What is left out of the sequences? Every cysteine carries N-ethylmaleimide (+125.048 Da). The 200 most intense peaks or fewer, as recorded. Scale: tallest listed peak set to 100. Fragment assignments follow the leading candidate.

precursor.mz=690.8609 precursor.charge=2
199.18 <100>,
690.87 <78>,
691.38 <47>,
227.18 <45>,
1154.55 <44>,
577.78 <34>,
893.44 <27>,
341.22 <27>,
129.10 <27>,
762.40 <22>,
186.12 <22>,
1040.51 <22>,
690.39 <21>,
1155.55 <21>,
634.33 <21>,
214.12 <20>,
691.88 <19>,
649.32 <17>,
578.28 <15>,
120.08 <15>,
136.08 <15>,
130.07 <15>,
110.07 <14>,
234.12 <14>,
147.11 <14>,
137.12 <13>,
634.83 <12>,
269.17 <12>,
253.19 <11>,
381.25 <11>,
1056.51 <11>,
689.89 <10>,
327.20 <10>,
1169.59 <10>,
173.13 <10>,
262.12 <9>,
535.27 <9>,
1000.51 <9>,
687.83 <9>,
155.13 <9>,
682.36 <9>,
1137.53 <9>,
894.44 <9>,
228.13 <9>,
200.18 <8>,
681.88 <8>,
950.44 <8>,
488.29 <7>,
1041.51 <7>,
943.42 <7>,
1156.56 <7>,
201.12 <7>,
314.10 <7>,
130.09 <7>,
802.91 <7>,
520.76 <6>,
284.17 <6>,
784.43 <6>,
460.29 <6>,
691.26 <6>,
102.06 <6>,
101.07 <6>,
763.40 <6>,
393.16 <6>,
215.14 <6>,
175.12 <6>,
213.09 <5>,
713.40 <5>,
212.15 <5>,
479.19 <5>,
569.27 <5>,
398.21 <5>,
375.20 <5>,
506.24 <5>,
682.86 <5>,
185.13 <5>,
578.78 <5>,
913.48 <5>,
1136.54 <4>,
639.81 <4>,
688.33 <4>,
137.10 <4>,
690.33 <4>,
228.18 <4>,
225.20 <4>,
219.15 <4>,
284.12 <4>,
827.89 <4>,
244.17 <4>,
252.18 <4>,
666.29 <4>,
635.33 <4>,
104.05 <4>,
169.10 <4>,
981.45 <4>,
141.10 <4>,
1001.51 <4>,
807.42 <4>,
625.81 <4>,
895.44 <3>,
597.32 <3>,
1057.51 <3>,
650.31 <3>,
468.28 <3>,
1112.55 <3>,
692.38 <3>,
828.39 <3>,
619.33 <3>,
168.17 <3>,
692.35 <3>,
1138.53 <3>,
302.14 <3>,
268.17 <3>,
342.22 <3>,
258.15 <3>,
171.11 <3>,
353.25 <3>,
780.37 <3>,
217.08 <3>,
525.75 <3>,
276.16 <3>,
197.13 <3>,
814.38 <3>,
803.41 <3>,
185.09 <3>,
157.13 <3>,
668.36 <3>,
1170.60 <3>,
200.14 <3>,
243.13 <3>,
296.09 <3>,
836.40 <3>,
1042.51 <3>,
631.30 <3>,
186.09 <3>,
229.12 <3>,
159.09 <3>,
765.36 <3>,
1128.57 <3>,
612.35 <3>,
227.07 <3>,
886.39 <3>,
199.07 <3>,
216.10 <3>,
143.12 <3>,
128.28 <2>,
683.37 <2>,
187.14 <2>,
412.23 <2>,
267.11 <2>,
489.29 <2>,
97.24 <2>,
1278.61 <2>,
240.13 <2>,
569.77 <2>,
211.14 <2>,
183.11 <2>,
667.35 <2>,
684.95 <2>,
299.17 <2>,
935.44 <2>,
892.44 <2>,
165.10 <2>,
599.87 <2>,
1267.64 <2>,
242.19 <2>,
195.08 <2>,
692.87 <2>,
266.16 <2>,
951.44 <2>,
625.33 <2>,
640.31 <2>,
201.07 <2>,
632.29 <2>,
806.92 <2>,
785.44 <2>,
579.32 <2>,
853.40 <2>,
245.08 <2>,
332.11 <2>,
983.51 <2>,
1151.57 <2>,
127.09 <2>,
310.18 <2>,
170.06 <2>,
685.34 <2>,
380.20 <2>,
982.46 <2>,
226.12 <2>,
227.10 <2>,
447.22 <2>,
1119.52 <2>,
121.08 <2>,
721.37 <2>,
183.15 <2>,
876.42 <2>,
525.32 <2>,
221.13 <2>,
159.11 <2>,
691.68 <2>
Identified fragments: a2 199.18; b2 227.18; y10 1154.55; y10++ 577.78; y8 893.44; b3 341.22; y7 762.40; y9 1040.51; y10 iso1 1155.55; y11++ 634.33; y6 649.32; y10++ iso1 578.28; imm F 120.08; imm H 110.07; int NF-CO 234.12; y1-H2O 137.12; y11++ iso1 634.83; y3 269.17; int NF 262.12; y5 535.27; y1 155.13; y10-NH3 1137.53; y8 iso1 894.44; int IN 228.13; a2 iso1 200.18; b4 488.29; y9 iso1 1041.51; y10 iso2 1156.56; y9++ 520.76; a4 460.29; imm E 102.06; y7 iso1 763.40; int NFM 393.16; y2 212.15; y10-NH3++ 569.27; y4 398.21; int INF 375.20; int INFM 506.24; y10++ iso2 578.78; y10-H2O 1136.54; b2 iso1 228.18; y11++ iso2 635.33; imm M 104.05; y11-NH3++ 625.81; y8 iso2 895.44; y6 iso1 650.31; b9 1112.55; b5 619.33; y10-NH3 iso1 1138.53; b3 iso1 342.22; int IN-CO 200.14; y9 iso2 1042.51; y6-H2O 631.30; int HE 267.11; b4 iso1 489.29; y10-NH3++ iso1 569.77; y11 1267.64; y6-NH3 632.29; b8 983.51; b10-H2O 1151.57; y4-H2O 380.20; y8++ 447.22; imm F iso1 121.08; y8-NH3 876.42
Matches:
- IINFMLNHEGGK[Label:13C(6)15N(2)]: 90%
Mods: a heavy SILAC label on K12
Calculated mass: 1379.7111 Da
Matched intensity: 48%
Cleavages seen: 11 of 11
From protein: Protein croquemort (crq, Q27367)
Measured neutral mass: 1379.707 Da

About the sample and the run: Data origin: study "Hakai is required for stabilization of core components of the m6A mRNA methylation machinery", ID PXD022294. The sample originates from Drosophila melanogaster. Sample details: strain: S2R+; material: cells; silac mix: Hakai knockdown (heavy) vs lacZ control knockdown (light), forward. The digesting enzyme was trypsin. Run on Q Exactive Plus, fragmented with HCD.